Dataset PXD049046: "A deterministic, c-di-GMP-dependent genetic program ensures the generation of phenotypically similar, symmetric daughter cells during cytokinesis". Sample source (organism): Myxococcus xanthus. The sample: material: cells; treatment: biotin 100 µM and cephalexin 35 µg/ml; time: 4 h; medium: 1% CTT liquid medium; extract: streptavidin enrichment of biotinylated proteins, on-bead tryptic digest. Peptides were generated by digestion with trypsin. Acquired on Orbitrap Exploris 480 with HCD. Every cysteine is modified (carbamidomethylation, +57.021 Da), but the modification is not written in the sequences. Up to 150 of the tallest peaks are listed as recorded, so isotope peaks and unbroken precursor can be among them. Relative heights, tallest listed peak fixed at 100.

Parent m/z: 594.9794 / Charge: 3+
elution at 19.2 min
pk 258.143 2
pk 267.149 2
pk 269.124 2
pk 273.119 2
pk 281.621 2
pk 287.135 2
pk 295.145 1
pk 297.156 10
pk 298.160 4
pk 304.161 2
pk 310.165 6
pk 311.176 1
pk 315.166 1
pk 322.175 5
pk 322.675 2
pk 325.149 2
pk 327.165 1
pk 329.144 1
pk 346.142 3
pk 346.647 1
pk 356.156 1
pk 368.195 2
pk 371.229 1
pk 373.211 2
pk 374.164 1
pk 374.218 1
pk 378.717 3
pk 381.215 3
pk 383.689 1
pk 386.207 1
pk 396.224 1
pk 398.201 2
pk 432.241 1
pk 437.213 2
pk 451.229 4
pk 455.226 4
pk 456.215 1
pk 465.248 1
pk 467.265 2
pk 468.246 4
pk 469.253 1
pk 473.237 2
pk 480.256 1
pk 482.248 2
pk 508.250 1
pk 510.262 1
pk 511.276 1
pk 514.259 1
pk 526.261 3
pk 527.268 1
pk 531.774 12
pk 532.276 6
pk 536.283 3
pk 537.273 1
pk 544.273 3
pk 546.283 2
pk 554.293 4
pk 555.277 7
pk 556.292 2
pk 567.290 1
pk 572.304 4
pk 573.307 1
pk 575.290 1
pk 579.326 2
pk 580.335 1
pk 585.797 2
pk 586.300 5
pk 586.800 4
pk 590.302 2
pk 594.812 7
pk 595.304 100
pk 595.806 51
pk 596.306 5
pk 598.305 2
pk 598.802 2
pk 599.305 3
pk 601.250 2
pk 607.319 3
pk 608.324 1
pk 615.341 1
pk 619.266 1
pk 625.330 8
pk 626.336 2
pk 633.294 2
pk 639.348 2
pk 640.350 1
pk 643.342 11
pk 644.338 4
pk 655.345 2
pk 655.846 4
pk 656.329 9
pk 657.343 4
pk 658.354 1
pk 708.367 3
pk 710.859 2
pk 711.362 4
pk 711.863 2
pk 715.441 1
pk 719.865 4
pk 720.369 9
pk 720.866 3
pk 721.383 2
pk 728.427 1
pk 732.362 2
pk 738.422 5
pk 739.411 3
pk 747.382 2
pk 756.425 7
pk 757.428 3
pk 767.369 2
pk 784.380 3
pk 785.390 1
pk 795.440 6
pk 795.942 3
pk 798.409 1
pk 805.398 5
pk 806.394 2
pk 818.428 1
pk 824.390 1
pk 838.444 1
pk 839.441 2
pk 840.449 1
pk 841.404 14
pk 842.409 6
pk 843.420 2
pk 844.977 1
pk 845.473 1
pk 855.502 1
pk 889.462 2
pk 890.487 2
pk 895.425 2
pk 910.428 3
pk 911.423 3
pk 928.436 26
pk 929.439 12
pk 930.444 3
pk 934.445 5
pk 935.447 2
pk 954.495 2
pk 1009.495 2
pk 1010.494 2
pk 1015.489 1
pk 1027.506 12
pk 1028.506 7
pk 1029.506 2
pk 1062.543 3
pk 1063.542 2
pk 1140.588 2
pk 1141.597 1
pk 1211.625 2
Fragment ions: 258.143 ASV internal; 269.124 GQT-18 internal; 273.119 SGQ internal; 287.135 GQT internal; 297.156 b4-18; 298.160 b4-18 iso1; 315.166 b4; 368.195 b5-18; 371.229 SVAI internal; 374.164 SGQT internal; 381.215 y3; 383.689 y7-18(2+); 386.207 b5; 455.226 b6-18; 456.215 y9-17(2+); 468.246 y4; 469.253 y4 iso1; 473.237 b6; 514.259 y10(2+); 537.273 y5-18; 554.293 b7-18; 555.277 y5; 572.304 b7; 573.307 b7 iso1; 625.330 b8-18; 626.336 b8-18 iso1; 643.342 b8; 655.846 y13(2+); 656.329 y6; 728.427 a9; 738.422 b9-18; 756.425 b9; 757.428 b9 iso1; 784.380 y7; 785.390 y7 iso1; 805.398 y17-17(2+); 824.390 y8-17; 841.404 y8; 842.409 y8 iso1; 843.420 y8 iso2; 855.502 b10; 910.428 y9-18; 911.423 y9-18 iso1; 928.436 y9; 929.439 y9 iso1; 930.444 y9 iso2; 1009.495 y10-18; 1010.494 y10-18 iso1; 1027.506 y10; 1028.506 y10 iso1; 1029.506 y10 iso2; 1140.588 y11; 1141.597 y11 iso1; 1211.625 y12
Possible identities: {"VGASASVAIVSGQTSSAKY": "99%"}
PTMs: none
Formula: C76H127N21O28
Calculated mass: 1781.9159 Da
Bonds covered: 13 of 18
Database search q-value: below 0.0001
Precursor neutral mass: 1781.916 Da
Order not shown by the fragments: V1-S4, A17-Y19